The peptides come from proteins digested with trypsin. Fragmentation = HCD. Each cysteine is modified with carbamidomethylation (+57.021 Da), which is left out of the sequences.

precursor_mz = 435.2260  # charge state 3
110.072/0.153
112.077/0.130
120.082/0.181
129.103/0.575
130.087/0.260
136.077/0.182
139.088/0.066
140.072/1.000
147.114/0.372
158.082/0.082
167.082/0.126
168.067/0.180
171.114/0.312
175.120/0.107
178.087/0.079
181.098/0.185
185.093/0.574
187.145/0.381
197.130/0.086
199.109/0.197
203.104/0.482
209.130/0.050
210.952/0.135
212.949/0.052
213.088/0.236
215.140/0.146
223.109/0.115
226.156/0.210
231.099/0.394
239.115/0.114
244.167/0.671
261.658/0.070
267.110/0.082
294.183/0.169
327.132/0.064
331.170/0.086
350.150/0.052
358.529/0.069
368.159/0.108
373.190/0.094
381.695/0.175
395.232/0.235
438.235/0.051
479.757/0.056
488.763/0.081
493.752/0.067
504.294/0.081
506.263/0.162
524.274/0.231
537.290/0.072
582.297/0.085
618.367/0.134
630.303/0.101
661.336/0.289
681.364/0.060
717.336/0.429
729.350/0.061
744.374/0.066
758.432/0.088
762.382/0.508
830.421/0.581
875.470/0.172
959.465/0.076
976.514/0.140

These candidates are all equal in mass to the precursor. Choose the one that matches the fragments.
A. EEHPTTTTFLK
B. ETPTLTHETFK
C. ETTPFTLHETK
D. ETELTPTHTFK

It's B: ETPTLTHETFK.

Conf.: 0.99
Ions assigned: 129.103 = y1-H2O; 762.382 = y6; 203.104 = a2; 231.099 = b2; 147.114 = y1; 661.336 = y5; 130.087 = y1-NH3; 213.088 = b2-H2O; 395.232 = y3; 524.274 = y4; 120.082 = Imm-F; 381.695 = y6²⁺; 875.470 = y7; 294.183 = y2; 506.263 = y4-H2O; 110.072 = Imm-H; 976.514 = y8; 368.159 = internal THE; 331.170 = y5²⁺; 488.763 = y8²⁺; 537.290 = y9²⁺; 358.529 = y9³⁺; 744.374 = y6-H2O; 479.757 = y8-H2O²⁺; 350.150 = internal THE-H2O; 438.235 = y7²⁺